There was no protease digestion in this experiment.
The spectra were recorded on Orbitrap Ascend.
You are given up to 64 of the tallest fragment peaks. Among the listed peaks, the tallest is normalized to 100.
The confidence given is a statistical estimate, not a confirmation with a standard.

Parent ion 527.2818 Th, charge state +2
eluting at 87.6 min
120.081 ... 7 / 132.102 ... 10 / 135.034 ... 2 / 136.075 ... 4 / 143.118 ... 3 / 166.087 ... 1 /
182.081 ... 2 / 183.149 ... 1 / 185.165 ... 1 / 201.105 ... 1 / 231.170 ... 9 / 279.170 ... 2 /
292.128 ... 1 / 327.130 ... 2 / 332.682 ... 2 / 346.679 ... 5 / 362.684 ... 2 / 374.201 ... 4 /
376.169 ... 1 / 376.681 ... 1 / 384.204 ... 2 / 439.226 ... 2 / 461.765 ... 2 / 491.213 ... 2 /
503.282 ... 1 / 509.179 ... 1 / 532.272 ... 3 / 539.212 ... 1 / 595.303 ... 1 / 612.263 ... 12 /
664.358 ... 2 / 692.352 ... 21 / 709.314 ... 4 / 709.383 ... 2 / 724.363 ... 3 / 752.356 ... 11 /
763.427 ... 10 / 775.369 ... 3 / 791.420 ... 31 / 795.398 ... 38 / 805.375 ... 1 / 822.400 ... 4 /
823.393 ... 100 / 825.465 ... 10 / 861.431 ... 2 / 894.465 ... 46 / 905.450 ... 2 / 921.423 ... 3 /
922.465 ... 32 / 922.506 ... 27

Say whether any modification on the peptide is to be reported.
None to report.

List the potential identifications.
MPFRGYAVL (confidence 99%)

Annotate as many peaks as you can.
y1: 132.102
y2: 231.170
y7: 825.465
y8 2+: 461.765
b3: 376.169
b4: 532.272
b6: 752.356
b6 2+: 376.681
b7: 823.393
b8: 922.465
a2: 201.105
a6: 724.363
a7: 795.398
a8: 894.465
internal GYA: 292.128
internal PFRGYA: 692.352
F immonium: 120.081
Y immonium: 136.075

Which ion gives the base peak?
The ion observed at m/z 823.393 is b7. It represents the first 7 residues (MPFRGYA), charge 1+.

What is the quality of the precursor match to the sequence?
From the calculated m/z, 527.2811, an error of +1.3 ppm follows.

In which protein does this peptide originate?
Fatty acid synthase (FASN, P49327), residues 465 to 473.

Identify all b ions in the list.
b3, b4, b6, b7 and b8.